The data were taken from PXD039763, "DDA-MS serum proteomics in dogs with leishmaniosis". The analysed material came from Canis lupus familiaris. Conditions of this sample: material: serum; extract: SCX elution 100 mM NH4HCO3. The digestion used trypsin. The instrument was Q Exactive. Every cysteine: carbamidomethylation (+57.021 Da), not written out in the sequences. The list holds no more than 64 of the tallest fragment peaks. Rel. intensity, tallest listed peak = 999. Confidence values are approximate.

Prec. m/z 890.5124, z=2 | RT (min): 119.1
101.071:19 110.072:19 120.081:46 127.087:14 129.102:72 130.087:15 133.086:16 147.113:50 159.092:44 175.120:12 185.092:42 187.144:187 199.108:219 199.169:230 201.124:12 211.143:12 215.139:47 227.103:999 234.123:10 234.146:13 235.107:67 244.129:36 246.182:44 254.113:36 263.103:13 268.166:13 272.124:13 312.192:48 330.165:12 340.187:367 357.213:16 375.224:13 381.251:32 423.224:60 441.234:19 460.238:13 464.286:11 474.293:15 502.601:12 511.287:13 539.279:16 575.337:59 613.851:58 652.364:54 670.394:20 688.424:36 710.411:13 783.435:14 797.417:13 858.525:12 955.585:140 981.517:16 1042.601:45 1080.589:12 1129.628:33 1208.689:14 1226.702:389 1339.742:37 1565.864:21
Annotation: y1 (147.113) | y2 (246.182) | y3 (375.224) | y4 (474.293) | y5 (575.337) | y6 (688.424) | y8 (858.525) | y9 (955.585) | y10 (1042.601) | y11 (1129.628) | y12 (1226.702) | y12^2+ (613.851) | y13^2+ (670.394) | y15 (1565.864) | y15^2+ (783.435) | b2 (215.139) | b3 (312.192) | b4 (441.234) | y1-18 (129.102) | y1-17 (130.087) | y3-18 (357.213) | y12-18 (1208.689) | b4-18 (423.224) | a2 (187.144) | int. PSS-18 (254.113) | int. PGL (268.166) | int. PSS (272.124) | int. TVE (330.165) | int. IPE (340.187) | int. PGLI (381.251) | int. PSSPGL (539.279)
Peptide call: TIPELPSSPGLITVEVK
Chance of being right: 0.99
Modified residues: none
Monoisotopic mass: 1779.0030 Da
Neutral mass: 1779.010 Da
Specificity: one end was not made by the enzyme